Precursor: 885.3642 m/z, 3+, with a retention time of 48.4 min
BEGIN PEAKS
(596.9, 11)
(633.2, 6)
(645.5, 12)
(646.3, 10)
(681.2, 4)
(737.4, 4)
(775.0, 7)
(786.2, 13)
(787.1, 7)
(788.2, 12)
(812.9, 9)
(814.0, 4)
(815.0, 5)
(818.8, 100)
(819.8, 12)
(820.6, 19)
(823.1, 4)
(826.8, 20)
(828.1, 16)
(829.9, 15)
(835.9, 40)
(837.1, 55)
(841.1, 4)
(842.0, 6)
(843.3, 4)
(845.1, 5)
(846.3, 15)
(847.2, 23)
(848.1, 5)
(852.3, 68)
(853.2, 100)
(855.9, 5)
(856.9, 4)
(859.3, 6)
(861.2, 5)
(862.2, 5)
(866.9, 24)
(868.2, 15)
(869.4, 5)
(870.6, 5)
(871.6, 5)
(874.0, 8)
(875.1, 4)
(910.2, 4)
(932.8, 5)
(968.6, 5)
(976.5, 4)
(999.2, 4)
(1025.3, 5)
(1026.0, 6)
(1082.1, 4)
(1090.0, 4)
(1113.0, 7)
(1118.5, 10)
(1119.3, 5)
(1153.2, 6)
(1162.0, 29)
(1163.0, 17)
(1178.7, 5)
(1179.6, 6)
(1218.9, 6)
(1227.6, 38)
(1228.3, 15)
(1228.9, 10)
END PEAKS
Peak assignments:
- y18++, 968.6
- y20++, 1090.0
- y22++, 1162.0
- y23++, 1227.6
- y23+++, 818.8
- y19-H3PO4++, 976.5
- y22-H3PO4++, 1113.0
- y23-H3PO4++, 1178.7
- b12++ or y11-H3PO4++, 596.9
- y21++ or y9-H2O, 1118.5
Possible sequences:
1) TVMSGENADEASTAPGHPQDGS[+79.9663]YPR (likely, 70%)
2) TVMSGENADEAST[+79.9663]APGHPQDGSYPR (long shot, 10%)
3) TVMSGENADEAS[+79.9663]TAPGHPQDGSYPR (long shot, 10%)
4) TVMSGENADEASTAPGHPQDGSY[+79.9663]PR (long shot, 10%)
Positional isomers that this scan does not fully resolve.
Protein: Potassium voltage-gated channel subfamily A member 1 (Kcna1, P16388)
Position in protein: 2-26
Precursor neutral mass: 2653.071 Da

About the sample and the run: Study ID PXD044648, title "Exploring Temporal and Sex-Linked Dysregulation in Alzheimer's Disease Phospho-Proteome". Organism of origin: Mus musculus. Recorded for this sample: material: hippocampus; time: 9 months of age; extract: TiO2-enriched phosphopeptides. The digesting enzyme was trypsin. Peptides were fragmented with CID and the spectra were recorded on LTQ Orbitrap Elite. Low-resolution MS/MS; allow 0.5 m/z on fragment masses.